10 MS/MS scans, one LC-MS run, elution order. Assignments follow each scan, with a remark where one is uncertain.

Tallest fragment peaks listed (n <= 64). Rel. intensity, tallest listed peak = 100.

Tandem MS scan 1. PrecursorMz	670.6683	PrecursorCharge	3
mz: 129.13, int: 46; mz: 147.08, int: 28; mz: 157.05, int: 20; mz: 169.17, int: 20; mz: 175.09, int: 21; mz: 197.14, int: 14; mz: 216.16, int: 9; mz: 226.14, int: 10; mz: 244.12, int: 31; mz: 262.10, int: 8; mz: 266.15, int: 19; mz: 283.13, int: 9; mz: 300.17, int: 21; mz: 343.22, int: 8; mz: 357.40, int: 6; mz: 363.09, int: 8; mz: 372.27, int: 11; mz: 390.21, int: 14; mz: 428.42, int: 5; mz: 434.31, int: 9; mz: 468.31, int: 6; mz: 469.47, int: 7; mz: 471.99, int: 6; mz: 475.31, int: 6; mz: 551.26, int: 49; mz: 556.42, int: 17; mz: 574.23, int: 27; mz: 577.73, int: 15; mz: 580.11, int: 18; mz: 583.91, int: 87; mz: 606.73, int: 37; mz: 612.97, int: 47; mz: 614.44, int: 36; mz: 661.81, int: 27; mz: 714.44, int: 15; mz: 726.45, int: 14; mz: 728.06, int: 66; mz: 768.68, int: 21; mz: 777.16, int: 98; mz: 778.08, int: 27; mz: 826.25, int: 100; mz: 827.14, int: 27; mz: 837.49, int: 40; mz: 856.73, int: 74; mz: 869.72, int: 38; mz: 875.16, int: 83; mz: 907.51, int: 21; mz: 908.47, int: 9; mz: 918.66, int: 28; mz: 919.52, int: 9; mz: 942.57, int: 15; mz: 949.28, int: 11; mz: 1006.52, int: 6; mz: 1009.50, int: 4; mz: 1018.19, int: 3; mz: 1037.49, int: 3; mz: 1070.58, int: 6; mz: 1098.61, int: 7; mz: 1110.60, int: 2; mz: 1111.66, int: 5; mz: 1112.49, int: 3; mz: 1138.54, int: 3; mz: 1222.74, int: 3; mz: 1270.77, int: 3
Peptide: SSSPVTELTARS[+79.9663]PVKQDK - 90%
Elemental formula: C81H141N24O33P | Backbone bonds with an ion: 8 of 17 | Protein: Serine/arginine repetitive matrix protein 2 (Srrm2, Q8BTI8)
Peak labels:
  129.13 y1-H2O
  147.08 y1
  157.05 b2-H2O
  175.09 b2
  244.12 b3-H2O or y2-H2O
  372.27 y3-H2O
  390.21 y3
  556.42 y10-H3PO4++ or b11-H2O++
  583.91 y15+++ or b16+++
  612.97 y16+++ or y11-H3PO4++
  661.81 y11++
  714.44 y6
  726.45 y12++
  728.06 y13-H3PO4++
  777.16 y13++
  869.72 y16-H3PO4++
  875.16 y15++ or b16++
  918.66 y16++
  1037.49 y8

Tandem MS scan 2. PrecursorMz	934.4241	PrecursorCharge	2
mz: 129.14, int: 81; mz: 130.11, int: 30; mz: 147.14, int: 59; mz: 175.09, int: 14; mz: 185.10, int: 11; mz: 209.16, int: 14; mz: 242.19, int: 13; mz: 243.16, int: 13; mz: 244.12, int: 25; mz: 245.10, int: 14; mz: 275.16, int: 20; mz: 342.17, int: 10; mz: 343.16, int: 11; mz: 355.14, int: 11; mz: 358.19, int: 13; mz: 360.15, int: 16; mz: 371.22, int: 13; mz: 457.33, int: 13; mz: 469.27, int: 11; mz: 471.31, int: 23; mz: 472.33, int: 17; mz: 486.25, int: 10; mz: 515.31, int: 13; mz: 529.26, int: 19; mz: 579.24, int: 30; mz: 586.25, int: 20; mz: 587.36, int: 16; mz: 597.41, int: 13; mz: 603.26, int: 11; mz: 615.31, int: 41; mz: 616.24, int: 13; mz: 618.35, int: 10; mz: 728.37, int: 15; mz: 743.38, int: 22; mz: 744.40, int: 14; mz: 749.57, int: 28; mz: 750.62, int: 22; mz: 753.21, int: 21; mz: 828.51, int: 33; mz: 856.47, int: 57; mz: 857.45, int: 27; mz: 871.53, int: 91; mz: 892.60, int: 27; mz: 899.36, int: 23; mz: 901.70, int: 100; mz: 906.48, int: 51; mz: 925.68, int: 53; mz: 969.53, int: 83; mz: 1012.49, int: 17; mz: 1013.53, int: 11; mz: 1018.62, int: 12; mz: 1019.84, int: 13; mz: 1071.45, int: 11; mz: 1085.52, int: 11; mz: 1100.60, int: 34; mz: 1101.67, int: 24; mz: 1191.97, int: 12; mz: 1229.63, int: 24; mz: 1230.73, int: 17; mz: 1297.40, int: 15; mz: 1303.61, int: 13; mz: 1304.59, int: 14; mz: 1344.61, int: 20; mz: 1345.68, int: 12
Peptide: KLEEDQIIMEDQNC[+31.9898]K - 80%; alternatively another sequence or form - 20%
Peak labels:
  129.14 y1-H2O
  147.14 y1
  242.19 b2
  343.16 a3
  371.22 b3
  615.31 b5
  616.24 b5 13C
  743.38 b6
  749.57 y12++
  856.47 b7
  857.45 b7 13C
  899.36 y7
  925.68 parent-H2O++
  969.53 b8
  1012.49 y8
  1013.53 y8 13C
  1100.60 b9
  1101.67 b9 13C
  1229.63 b10
  1230.73 b10 13C
  1344.61 b11
  1345.68 b11 13C

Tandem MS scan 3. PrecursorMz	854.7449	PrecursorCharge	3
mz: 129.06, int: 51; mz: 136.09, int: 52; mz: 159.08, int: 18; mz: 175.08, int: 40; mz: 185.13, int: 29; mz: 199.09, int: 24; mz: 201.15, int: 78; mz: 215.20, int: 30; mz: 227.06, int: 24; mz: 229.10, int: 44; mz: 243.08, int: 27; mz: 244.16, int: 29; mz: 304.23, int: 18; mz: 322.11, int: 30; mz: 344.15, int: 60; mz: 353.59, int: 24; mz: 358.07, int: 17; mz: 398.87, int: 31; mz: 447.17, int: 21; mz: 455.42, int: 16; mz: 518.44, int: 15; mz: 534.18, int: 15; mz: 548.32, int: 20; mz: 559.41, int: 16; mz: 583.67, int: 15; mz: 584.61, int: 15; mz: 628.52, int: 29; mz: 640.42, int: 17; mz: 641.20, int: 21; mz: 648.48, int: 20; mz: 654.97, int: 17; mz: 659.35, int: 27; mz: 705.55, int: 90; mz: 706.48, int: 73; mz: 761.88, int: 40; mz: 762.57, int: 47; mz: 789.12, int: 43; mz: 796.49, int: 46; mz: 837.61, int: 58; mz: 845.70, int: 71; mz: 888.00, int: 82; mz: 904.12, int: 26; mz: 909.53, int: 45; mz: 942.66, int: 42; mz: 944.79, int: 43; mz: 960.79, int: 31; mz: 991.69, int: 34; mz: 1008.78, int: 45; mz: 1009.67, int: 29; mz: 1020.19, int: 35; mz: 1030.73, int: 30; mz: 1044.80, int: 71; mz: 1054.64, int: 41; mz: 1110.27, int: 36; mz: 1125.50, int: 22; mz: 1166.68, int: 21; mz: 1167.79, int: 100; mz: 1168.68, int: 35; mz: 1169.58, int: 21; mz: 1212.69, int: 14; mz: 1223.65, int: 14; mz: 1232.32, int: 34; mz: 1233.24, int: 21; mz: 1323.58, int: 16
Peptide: VEDMAELTC[+47.9847]LNEASVLHNLKER - 90%
Elemental formula: C105H176N30O40S2 | Backbone bonds with an ion: 17 of 21 | Protein: Myosin-9 (Myh9, Q8VDD5)
Peak labels:
  175.08 y1
  201.15 a2
  229.10 b2
  304.23 y2
  344.15 b3
  398.87 y6++
  447.17 a4
  455.42 y7++
  548.32 y9++
  648.48 y11++
  659.35 y5
  705.55 y12++
  761.88 y13++
  796.49 y6
  837.61 y14++
  888.00 y15++
  909.53 y7
  944.79 y16++
  1044.80 y18++
  1110.27 y19++
  1125.50 a10
  1166.68 y10
  1167.79 y20++
  1232.32 y21++

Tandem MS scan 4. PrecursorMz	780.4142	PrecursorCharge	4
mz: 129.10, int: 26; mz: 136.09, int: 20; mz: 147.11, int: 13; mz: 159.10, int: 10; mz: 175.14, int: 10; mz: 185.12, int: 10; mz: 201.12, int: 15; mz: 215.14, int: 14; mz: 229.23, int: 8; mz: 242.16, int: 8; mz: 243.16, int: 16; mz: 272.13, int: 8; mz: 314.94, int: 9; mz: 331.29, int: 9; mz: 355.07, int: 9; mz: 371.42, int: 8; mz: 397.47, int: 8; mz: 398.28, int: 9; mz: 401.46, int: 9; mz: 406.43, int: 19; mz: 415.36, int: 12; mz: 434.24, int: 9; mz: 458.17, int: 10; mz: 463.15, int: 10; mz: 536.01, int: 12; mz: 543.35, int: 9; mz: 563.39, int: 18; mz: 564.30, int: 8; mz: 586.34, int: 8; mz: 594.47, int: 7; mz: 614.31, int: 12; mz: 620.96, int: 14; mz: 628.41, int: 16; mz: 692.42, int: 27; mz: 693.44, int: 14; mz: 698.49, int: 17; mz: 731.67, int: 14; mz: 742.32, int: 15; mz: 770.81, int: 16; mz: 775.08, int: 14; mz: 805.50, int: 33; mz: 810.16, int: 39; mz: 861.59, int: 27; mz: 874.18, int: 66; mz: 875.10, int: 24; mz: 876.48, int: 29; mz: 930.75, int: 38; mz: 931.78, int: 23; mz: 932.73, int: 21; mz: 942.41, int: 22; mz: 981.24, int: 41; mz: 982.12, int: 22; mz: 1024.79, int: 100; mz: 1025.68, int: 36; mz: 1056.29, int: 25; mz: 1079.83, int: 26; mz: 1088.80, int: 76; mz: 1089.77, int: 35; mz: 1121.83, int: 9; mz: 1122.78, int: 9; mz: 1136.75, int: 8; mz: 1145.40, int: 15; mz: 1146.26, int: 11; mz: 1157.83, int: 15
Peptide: LEKENQSLQSTIQGLRDTSLALEESSLK at M+1 - 99%
Elemental formula: C131H225N37O50 | Backbone bonds with an ion: 16 of 27 | Protein: Protein Daple (Ccdc88c, Q6VGS5)
Peak labels:
  147.11 y1
  215.14 a2
  243.16 b2
  371.42 b3
  415.36 b7++
  434.24 y4
  536.01 b9++
  563.39 y5
  564.30 y5 13C
  586.34 a5
  614.31 b5
  692.42 y6
  693.44 y6 13C
  805.50 y7
  810.16 y15++
  874.18 y16++
  876.48 y8
  930.75 y17++
  942.41 b8
  981.24 y18++
  1024.79 y19++
  1056.29 b19-H2O++
  1088.80 y20++
  1121.83 b20++
  1145.40 y21++

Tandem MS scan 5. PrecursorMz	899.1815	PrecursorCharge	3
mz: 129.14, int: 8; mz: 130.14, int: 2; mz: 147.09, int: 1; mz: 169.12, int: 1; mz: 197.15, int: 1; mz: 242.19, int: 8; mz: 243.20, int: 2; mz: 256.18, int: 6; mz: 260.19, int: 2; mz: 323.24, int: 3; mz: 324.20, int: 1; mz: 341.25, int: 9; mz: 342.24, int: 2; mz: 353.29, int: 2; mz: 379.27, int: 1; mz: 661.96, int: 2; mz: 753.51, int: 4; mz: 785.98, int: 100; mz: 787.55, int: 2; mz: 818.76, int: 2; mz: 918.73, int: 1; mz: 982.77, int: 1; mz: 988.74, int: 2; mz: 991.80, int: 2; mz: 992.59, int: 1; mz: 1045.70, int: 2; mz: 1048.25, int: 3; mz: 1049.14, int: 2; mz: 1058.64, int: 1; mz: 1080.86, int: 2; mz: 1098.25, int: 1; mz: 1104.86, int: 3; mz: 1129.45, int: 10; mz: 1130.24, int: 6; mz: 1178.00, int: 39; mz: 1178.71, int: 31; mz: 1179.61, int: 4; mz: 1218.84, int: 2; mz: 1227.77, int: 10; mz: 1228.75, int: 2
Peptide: LKVPPAINQFTQALDRQTATQLLK at M+1 - 30%; alternatively LKVPPAINQFTQ[+0.9840]ALDRQTATQLLK - 15%; alternatively LKVPPAIN[+0.9840]QFTQALDRQTATQLLK - 15%; alternatively LKVPPAINQ[+0.9840]FTQALDRQTATQLLK - 15%; alternatively another sequence or form - 25%
Peak labels (best match):
  129.14 y1-H2O
  242.19 b2
  323.24 b3-H2O
  341.25 b3
  988.74 y17++
  1129.45 y20++
  1178.00 y21++

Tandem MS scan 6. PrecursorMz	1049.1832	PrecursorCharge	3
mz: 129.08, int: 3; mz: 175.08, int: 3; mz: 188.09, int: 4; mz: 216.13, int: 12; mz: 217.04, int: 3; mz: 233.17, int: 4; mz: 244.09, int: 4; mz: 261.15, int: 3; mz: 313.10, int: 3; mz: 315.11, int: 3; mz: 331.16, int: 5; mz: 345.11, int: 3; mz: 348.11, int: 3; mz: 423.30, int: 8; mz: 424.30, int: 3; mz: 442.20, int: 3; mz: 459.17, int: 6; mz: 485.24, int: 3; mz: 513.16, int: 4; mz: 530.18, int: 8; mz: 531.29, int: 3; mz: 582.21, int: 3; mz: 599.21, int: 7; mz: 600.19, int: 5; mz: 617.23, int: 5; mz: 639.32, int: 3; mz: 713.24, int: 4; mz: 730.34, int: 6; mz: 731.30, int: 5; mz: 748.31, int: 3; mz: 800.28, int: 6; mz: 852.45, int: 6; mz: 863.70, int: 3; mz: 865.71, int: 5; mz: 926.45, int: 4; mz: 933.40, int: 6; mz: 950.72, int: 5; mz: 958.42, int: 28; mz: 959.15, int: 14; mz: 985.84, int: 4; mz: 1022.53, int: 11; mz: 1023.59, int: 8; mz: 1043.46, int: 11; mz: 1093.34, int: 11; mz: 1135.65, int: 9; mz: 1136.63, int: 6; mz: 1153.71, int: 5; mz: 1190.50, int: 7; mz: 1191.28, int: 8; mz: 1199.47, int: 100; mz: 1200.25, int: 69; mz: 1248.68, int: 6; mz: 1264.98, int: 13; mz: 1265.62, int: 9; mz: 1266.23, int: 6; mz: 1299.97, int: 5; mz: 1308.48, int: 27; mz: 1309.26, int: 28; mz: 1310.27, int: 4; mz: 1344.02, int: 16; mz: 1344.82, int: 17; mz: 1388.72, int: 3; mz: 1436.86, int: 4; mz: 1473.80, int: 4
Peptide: NTDQASMPDNTAAQ[+0.9840]KVSHLLGINVTDFTR - 45%; alternatively NTDQASMPDNTAAQKVSHLLGINVTDFTR at M+1 - 30%; alternatively NTDQASMPDN[+0.9840]TAAQKVSHLLGINVTDFTR - 5%; alternatively another sequence or form - 20%
Peak labels (best match):
  175.08 y1
  188.09 a2
  216.13 b2
  313.10 b3-H2O
  331.16 b3
  423.30 y3
  424.30 y3 13C
  442.20 b4-NH3
  459.17 b4
  513.16 b5-NH3
  530.18 b5
  531.29 b5 13C
  599.21 b6-H2O
  617.23 b6
  639.32 y5
  730.34 b7-H2O
  748.31 b7
  852.45 y7
  950.72 y17++
  1022.53 y9
  1023.59 y9 13C
  1043.46 parent-H2O+++
  1093.34 y20++
  1135.65 y10
  1136.63 y10 13C
  1199.47 y22++
  1248.68 y11
  1264.98 y23++
  1308.48 y24++
  1344.02 y25++

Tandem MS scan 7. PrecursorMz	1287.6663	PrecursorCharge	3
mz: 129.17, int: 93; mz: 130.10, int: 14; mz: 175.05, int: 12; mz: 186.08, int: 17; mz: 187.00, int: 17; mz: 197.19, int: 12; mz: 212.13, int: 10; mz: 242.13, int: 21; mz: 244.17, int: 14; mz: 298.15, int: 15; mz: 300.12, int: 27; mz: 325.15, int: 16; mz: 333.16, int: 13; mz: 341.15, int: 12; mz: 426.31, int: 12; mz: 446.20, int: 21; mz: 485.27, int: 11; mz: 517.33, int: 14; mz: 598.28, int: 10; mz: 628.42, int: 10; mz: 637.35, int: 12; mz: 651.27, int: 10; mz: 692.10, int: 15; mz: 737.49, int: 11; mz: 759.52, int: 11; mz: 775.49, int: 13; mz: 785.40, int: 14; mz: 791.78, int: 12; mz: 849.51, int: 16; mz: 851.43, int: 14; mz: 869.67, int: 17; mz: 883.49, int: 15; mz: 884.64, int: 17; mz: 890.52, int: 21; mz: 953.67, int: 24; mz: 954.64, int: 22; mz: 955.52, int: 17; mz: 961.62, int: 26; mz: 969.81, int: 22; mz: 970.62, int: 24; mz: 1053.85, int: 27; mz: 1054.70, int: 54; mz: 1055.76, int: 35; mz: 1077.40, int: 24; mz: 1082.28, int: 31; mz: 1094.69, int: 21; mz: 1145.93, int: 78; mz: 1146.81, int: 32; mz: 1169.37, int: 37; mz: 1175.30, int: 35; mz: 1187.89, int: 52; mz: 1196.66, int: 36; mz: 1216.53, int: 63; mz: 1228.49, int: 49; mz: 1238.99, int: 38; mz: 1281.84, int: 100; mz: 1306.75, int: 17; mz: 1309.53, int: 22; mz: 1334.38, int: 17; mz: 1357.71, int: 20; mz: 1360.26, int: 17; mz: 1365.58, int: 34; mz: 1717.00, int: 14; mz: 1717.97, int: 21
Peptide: DAIKPNLMQTLEGTPVFVHAGPFANIAHGNSSVLADK at M+1 - 85%; alternatively another sequence or form - 15%
Elemental formula: C172H271N47O52S | Backbone bonds with an ion: 9 of 36 | Protein: Monofunctional C1-tetrahydrofolate synthase, mitochondrial (Mthfd1l, Q3V3R1)
Peak labels:
  129.17 y1-H2O
  244.17 y2-H2O
  300.12 b3
  333.16 y3
  446.20 y4
  849.51 y17++
  883.49 b8
  890.52 y9
  953.67 y19++
  1082.28 b20++
  1094.69 b10-H2O
  1187.89 y34+++
  1238.99 b36+++
  1717.00 y33++

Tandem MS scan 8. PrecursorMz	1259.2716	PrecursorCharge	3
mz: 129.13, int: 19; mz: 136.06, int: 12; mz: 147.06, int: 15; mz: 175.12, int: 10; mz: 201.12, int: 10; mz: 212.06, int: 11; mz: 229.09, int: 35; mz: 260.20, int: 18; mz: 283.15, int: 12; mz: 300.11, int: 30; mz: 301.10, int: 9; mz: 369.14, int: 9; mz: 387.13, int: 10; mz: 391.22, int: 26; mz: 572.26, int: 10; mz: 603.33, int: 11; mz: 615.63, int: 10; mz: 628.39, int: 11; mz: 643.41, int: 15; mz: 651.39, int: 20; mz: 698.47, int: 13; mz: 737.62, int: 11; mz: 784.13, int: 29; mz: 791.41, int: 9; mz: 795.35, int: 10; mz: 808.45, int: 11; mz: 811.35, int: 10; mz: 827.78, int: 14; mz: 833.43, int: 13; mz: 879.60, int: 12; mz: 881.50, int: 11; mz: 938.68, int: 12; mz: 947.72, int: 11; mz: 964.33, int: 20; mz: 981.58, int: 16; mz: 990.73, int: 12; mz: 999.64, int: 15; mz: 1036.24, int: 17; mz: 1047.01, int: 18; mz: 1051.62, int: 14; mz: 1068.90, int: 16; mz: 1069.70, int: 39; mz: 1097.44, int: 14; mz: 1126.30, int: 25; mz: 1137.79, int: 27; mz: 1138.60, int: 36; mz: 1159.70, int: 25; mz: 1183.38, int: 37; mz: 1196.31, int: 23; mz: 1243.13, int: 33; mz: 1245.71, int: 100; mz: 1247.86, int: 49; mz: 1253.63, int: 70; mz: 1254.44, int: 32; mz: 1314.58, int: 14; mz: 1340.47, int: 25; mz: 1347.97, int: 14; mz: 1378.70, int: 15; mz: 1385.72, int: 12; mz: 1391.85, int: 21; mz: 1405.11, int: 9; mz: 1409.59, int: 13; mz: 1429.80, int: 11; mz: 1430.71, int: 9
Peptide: NNASTDYDLSDKSINPLGGFVHYGEVTNDFIMLK at M+1 - 80%; alternatively NNASTDYDLSDKSIN[+0.9840]PLGGFVHYGEVTNDFIMLK - 5%; alternatively another sequence or form - 15%
Peak labels (best match):
  129.13 y1-H2O
  136.06 immonium Y
  147.06 y1
  201.12 a2
  212.06 b2-NH3
  229.09 b2
  260.20 y2
  283.15 b3-NH3
  300.11 b3
  369.14 b4-H2O
  387.13 b4
  391.22 y3
  603.33 b6
  651.39 y5
  784.13 y13++
  833.43 y14++
  981.58 y8
  1068.90 y19++
  1126.30 y20++
  1347.97 y24++ or b25++
  1429.80 y12
  1430.71 y12 13C

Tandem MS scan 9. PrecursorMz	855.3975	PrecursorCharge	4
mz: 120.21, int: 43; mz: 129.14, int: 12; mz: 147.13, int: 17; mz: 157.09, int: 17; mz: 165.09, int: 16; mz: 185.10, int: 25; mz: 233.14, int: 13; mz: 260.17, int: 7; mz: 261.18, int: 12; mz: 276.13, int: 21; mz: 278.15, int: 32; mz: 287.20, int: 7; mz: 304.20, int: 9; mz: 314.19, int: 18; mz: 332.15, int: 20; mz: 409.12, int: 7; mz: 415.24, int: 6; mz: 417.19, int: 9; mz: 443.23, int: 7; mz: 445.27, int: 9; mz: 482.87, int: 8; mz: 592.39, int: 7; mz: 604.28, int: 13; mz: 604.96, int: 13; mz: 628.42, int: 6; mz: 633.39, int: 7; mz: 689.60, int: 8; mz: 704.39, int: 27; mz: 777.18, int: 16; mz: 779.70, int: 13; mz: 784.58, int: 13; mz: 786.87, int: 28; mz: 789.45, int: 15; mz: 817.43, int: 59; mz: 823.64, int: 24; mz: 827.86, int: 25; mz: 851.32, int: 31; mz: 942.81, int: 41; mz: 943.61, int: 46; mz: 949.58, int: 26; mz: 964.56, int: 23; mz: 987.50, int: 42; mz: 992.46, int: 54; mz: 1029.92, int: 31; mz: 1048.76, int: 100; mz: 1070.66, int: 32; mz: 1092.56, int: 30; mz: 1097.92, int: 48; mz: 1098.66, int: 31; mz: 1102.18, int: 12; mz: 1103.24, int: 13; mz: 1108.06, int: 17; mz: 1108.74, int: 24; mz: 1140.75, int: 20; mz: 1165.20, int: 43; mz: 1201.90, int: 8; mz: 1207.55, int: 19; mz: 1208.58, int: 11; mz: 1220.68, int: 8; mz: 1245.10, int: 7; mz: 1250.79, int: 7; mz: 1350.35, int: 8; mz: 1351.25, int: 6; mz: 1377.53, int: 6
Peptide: FRCPEALFQPS[-18.0106]FLGM[+15.9949]ESCGIHETTFNSIMK - 15%; alternatively FRCPEALFQPSFLGM[+15.9949]E[-18.0106]SCGIHETTFNSIMK - 15%; alternatively another sequence or form - 70%
These differ only in where the modification sits.
Peak labels (best match):
  120.21 immonium F
  129.14 y1-H2O
  147.13 y1
  260.17 y2-H2O
  261.18 y2-NH3
  276.13 a2
  278.15 y2
  287.20 b2-NH3
  304.20 b2
  409.12 b7++
  482.87 b8++
  592.39 y5
  604.28 y10++
  633.39 b5
  689.60 y12++
  704.39 b6
  784.58 y14++
  789.45 a7
  817.43 b7
  851.32 parent-H2O++++
  964.56 b8
  1070.66 y9
  1092.56 b9
  1207.55 y10
  1208.58 y10 13C

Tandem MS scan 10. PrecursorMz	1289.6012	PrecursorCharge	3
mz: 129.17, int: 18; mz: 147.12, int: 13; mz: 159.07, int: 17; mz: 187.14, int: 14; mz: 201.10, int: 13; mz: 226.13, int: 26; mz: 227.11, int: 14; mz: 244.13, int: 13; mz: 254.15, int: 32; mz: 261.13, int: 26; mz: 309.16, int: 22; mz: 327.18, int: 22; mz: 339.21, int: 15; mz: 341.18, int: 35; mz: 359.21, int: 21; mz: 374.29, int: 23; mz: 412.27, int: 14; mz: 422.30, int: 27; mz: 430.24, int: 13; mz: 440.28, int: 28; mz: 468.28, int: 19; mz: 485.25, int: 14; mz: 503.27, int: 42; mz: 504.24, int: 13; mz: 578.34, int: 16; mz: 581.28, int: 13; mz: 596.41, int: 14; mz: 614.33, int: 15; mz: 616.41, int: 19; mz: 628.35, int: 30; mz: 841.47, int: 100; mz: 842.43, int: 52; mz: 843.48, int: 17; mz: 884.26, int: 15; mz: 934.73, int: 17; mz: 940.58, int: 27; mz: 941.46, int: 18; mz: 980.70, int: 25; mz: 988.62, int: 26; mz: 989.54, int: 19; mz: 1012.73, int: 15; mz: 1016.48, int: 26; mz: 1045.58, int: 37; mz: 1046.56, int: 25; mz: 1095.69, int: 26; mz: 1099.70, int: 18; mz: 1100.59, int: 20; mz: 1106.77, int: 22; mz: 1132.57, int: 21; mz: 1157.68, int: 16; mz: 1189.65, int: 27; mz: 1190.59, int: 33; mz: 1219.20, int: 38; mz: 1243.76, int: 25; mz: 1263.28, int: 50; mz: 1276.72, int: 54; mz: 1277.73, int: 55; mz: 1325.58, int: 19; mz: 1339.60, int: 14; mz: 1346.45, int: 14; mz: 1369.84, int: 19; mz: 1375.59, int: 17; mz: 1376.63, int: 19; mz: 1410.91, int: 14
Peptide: GTISVGVDATDLFDRYDEEYEDVSGSGFPQIEINK at M+1 - 40%; alternatively GTISVGVDATDLFDR[+0.9840]YDEEYEDVSGSGFPQIEINK - 40%; alternatively another sequence or form - 20%
A deamidated peptide is hard to tell from a heavier isotope of the unmodified one.
Protein: DnaJ homolog subfamily C member 11 (Dnajc11, Q5U458)
Peak labels (best match):
  129.17 y1-H2O
  147.12 y1
  159.07 b2
  244.13 y2-NH3 or a3
  254.15 b3-H2O
  261.13 y2
  341.18 b4-H2O
  359.21 b4
  374.29 y3
  430.24 a5
  440.28 b5-H2O
  485.25 y4-H2O
  503.27 y4
  504.24 y4 13C
  596.41 b7-H2O
  614.33 b7
  616.41 y5
  841.47 y7
  842.43 y7 13C
  988.62 y8
  989.54 y8 13C
  1016.48 b11
  1045.58 y9
  1046.56 y9 13C
  1132.57 y10
  1189.65 y11
  1276.72 y12

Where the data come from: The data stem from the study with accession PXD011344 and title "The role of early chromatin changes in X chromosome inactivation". The material is from Mus musculus. Conditions of this sample: strain: TX1072 female embryonic stem cell line or derived clone; material: embryonic stem cell nuclear extract; extract: anti-FLAG immunoprecipitation, on-bead digest. The proteins underwent trypsin digestion. Instrument: Orbitrap Fusion, HCD. Low-resolution MS/MS; allow 0.5 m/z on fragment masses.